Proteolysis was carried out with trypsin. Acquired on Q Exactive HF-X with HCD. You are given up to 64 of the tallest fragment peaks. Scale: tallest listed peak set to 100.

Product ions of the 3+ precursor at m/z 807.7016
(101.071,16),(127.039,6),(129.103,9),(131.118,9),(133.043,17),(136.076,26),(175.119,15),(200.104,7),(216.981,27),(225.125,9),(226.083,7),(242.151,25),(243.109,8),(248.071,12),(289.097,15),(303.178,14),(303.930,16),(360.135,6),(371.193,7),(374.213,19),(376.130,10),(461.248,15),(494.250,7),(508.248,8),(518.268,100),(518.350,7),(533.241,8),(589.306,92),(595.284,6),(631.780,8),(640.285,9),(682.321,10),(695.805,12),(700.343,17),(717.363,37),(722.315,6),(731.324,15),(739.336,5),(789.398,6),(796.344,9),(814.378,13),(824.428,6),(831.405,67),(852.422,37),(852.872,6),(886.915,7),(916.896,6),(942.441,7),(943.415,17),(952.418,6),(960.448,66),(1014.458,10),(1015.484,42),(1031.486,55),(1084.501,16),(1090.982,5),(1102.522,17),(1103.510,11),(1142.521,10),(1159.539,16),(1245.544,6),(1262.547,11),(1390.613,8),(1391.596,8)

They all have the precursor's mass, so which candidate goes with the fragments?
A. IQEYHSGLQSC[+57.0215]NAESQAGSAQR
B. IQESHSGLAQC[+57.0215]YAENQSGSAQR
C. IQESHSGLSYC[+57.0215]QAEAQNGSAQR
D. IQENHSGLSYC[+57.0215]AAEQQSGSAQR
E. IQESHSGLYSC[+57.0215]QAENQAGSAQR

E. Series b and y, matched ions: 12 for A, 12 for B, 22 for C, 8 for D and 28 for E.

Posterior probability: 99%
Peak labels: immonium Q (101.071), immonium C(cam) (133.043), immonium Y (136.076), y1 (175.119), int QA (200.104), b2-NH3 (225.125), b2 (242.151), int NQ (243.109), int SC[+57.0215] (248.071), int C[+57.0215]Q (289.097), y2 (303.178), int C[+57.0215]QA (360.135), b3 (371.193), y3 (374.213), int SC[+57.0215]Q (376.130), y4 (461.248), b9++ (508.248), y5 (518.268), y6 (589.306), b5 (595.284), b11++ (631.780), b6 (682.321), b12++ (695.805), y7-NH3 (700.343), y7 (717.363), b7-NH3 (722.315), b13++ (731.324), b7 (739.336), y8-NH3 (814.378), a8 (824.428), y8 (831.405), b8 (852.422), b15++ (852.872), b16++ (916.896), y9-H2O (942.441), y9-NH3 (943.415), b17++ (952.418), y9 (960.448), y10-NH3 (1014.458), b9 (1015.484), y10 (1031.486), b10-H2O (1084.501), b10 (1102.522), y11-NH3 (1142.521), y11 (1159.539), b11 (1262.547), b12 (1390.613)